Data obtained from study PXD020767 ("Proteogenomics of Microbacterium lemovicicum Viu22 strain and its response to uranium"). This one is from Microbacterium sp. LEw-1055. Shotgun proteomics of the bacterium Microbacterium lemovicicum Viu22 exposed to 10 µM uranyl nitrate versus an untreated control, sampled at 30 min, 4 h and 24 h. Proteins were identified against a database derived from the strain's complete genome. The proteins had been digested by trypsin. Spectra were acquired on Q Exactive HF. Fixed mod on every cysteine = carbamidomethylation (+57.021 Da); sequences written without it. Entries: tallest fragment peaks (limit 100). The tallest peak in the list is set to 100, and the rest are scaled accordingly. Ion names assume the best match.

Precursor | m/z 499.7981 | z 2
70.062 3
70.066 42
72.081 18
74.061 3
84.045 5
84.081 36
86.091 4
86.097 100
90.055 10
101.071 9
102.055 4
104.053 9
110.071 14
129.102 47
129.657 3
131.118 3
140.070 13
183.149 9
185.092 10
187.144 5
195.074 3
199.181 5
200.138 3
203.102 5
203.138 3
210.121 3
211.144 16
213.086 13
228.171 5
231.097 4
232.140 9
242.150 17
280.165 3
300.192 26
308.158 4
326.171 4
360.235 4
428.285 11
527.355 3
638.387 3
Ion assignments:
y1	90.055
y2	203.138
y3	300.192
y4	428.285
y5	527.355
b2	231.097
y6-NH3	638.387
b2-H2O	213.086
b3-H2O	326.171
a1	102.055
a2	203.102
PL-CO internal	183.149
PL internal	211.144
VK internal	228.171
LQ internal	242.150
immonium P	70.066
immonium V	72.081
immonium T	74.061
immonium E-H2O	84.045
immonium K-NH3	84.081
immonium L/I	86.097
immonium Q	101.071
Possible identities:
  ETLQVKPLA 0.99
Formula: C45H79N11O14 | Precursor mass error: +0.9 ppm | Share of listed intensity explained: 71% | Backbone bonds with an ion: 6 of 8 | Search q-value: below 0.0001 | Residues whose order the peaks leave open: E1-T2, L3-Q4